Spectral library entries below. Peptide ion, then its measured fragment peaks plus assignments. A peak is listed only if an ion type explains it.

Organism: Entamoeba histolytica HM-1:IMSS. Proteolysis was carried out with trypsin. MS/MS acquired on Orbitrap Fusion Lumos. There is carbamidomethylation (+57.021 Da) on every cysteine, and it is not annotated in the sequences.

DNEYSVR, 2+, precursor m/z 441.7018
361.219:100 [y3]
524.282:72 [y4]
175.119:67 [y1]
136.076:63 [immonium Y]
653.326:51 [y5]
230.077:43 [b2]
213.050:25 [b2-NH3]
102.055:19 [immonium E]
274.187:12 [y2]
342.093:12 [b3-NH3]
635.316:9 [y5-H2O]
112.087:8 [immonium R-NH3]
158.092:8 [y1-NH3]
202.082:8 [a2]
212.067:6 [b2-H2O]
Confidence: 0.99

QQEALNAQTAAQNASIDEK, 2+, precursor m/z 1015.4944
440.177:100 [b4-NH3]
369.140:83 [b3-NH3]
240.098:77 [b2-NH3]
1147.556:69 [y11]
1460.698:60 [y14]
975.472:56 [y9]
738.341:52 [b7-NH3]
1046.510:49 [y10]
591.298:47 [y5]
391.182:45 [y3]
1346.652:45 [y13]
776.378:43 [y7]
439.194:34 [b4-H2O]
276.155:34 [y2]
1006.486:33 [prec-H2O 2+]
662.335:31 [y6]
1275.618:31 [y12]
257.124:29 [b2]
1258.595:29 [y12-NH3]
386.167:27 [b3]
904.437:26 [y8]
368.156:25 [b3-H2O]
457.204:22 [b4]
552.276:21 [b5-H2O]
239.114:21 [b2-H2O]
553.262:21 [b5-NH3]
1573.781:21 [y15]
504.267:19 [y4]
258.144:19 [y2-H2O]
667.305:18 [b6-NH3]
1443.669:17 [y14-NH3]
887.414:16 [y8-NH3]
1645.814:16 [y16 isotope]
1774.861:14 [y17 isotope]
1644.824:13 [y16]
570.289:12 [b5]
329.145:11 [int(QEA)]
1773.852:11 [y17]
737.358:10 [b7-H2O]
666.322:10 [b6-H2O]
865.418:10 [b8-H2O]
299.172:9 [int(ALN)]
314.145:8 [int(NAQ)]
1037.500:8 [b10-H2O]
755.368:8 [b7]
1129.539:7 [y11-H2O]
966.458:7 [b9-H2O]
385.184:7 [int(AAQN)]
886.421:6 [y8-H2O]
1257.609:6 [y12-H2O]
Confidence: 0.99